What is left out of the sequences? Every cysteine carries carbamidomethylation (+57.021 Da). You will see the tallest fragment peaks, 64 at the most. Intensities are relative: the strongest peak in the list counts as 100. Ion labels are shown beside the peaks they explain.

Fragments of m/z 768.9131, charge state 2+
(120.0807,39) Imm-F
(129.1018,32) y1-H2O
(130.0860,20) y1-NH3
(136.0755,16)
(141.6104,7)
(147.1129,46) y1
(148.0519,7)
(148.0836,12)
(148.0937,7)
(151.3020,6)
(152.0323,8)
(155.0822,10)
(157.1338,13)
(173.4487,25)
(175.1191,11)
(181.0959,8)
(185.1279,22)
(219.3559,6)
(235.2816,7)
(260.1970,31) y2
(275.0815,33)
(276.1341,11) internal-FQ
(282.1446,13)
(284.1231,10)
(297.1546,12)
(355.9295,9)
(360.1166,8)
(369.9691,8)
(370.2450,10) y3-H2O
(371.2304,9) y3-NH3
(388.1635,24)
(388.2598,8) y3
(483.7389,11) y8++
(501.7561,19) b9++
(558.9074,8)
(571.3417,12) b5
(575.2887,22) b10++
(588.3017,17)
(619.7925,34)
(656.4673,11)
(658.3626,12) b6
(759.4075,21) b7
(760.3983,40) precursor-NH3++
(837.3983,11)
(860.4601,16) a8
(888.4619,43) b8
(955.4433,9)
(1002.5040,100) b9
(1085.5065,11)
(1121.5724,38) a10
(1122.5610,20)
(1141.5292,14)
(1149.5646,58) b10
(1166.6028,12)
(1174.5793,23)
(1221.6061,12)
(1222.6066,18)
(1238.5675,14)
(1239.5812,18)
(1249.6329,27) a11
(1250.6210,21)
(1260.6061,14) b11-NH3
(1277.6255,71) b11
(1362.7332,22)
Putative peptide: RPFGLSTENFQIK
Certainty: very high
PTMs: none
Formula: C70H109N19O20
From protein: Tetratricopeptide repeat protein 1 (TTC1, Q99614)
Protein positions: 260-272
Organism: Homo sapiens
Observed mass: 1535.812 Da

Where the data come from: Source organism: Homo sapiens. Sample conditions: strain: HEK293T; material: cells; genotype: 3x-FLAG-viperin overexpression; treatment: anti-FLAG pull-down; extract: anti-FLAG immunoprecipitation. Enzyme used for proteolysis: trypsin. How were the spectra acquired? On Orbitrap Fusion, using HCD.